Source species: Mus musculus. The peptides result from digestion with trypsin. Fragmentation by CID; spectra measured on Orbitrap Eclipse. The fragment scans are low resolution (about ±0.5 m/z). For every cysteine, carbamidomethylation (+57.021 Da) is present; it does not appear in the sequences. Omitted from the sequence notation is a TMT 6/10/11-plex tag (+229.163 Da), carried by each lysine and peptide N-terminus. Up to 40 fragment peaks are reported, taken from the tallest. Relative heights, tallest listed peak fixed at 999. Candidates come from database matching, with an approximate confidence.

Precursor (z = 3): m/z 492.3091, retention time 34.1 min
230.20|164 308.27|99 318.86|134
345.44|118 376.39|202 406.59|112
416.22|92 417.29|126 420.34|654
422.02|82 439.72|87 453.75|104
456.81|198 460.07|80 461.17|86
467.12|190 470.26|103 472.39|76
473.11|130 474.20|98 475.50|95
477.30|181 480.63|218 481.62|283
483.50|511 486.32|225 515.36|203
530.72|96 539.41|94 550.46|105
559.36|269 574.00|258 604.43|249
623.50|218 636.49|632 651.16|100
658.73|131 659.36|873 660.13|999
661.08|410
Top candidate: VSVPARPYK (confident, 99%)
Modifications: only the fixed ones; Calculated monoisotopic mass: 1473.9073 Da; Intensity explained: 26%; Cleavages seen: 6 of 8; Protein match: Proliferation marker protein Ki-67 (Mki67, E9PVX6); Protein positions: 667-675; Protein's organism: Mus musculus; Measured neutral mass: 1473.905 Da; Residues whose order the peaks leave open: P4-R6
Peak assignments: 376.39 [y1 +K] | 539.41 [y2 +Y] | 636.49 [y3 +P] | 530.72 [y7++] | 574.00 [y8++ +S] | 416.22 [b2 +VS] | 515.36 [b3 +V] | 420.34 [b6++ +PAR] | 550.46 [b8++ +PY]